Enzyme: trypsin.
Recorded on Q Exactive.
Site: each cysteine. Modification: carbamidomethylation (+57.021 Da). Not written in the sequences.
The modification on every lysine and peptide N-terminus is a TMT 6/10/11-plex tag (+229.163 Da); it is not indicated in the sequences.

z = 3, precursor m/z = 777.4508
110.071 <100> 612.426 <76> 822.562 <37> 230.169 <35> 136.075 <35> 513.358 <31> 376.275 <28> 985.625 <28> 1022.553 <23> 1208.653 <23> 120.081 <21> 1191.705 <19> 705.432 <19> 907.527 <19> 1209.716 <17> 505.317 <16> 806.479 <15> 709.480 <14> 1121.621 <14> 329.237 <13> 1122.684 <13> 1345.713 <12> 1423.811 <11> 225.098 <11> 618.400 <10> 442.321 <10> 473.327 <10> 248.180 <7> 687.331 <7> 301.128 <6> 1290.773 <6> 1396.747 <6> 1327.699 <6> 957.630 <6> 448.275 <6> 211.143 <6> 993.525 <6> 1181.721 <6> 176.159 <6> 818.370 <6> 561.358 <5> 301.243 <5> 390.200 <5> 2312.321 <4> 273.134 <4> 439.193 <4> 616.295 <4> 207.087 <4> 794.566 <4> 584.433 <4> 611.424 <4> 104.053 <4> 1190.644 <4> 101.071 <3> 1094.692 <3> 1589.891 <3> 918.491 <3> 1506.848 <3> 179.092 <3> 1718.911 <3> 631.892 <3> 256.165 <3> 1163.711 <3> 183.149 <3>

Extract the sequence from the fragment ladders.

The uncharged mass of the precursor at m/z 777.4508 (3+) is 2329.331 Da.

y ladder as read from the C-terminus, with water plus a proton (19.018) as the base:
y1 376.275: +357.257 = K(+229.16)
y2 505.317: +129.042 = E
y3 618.400: +113.083 = L/I
y4 705.432: +87.032 = S
y5 806.479: +101.047 = T
y6 907.527: +101.048 = T
y7 1022.553: +115.026 = D
y8 1121.621: +99.068 = V
y9 1208.653: +87.032 = S
y10 1345.713: +137.060 = H
y ion 1718.911: +373.198 = a stretch that the mass alone does not identify
From: last y ion; to: whole peptide (MH+); difference: 611.43 = a stretch that the mass alone does not identify

b-ion ladder, read starting at the N-terminus, from a single proton (1.007):
b1 329.237: +328.230 = V with the terminal +229.16
b2 442.321: +113.084 = L/I
b3 513.358: +71.037 = A
b4 612.426: +99.068 = V
b5 709.480: +97.054 = P
b6 822.562: +113.082 = L/I
b7 985.625: +163.063 = Y
b8 1122.684: +137.059 = H
b9 1209.716: +87.032 = S
b11 1423.811: +214.095 = a gap, perhaps D + V

The peptide matched here is VIAVPLYHSVDTTSLEK; its mass is calculated as 2329.330 Da. Note that the steps do not separate L from I.

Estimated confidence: secure
Annotation:
  110.071 immonium H
  136.075 immonium Y
  183.149 internal PL-CO
  207.087 internal HS-H2O
  211.143 internal PL
  225.098 internal HS
  230.169 intact tag
  273.134 internal YH-CO
  301.128 internal YH
  301.243 a1
  329.237 b1
  376.275 y1
  439.193 internal HSVD
  442.321 b2
  505.317 y2
  513.358 b3
  584.433 a4
  612.426 b4
  618.400 y3
  705.432 y4
  709.480 b5
  794.566 a6
  806.479 y5
  822.562 b6
  907.527 y6
  957.630 a7
  985.625 b7
  1022.553 y7
  1094.692 a8
  1121.621 y8
  1122.684 b8
  1181.721 a9
  1190.644 y9-H2O
  1191.705 b9-H2O
  1208.653 y9
  1209.716 b9
  1290.773 b10-H2O
  1327.699 y10-H2O
  1345.713 y10
  1423.811 b11
  1506.848 b12-H2O
  1718.911 y13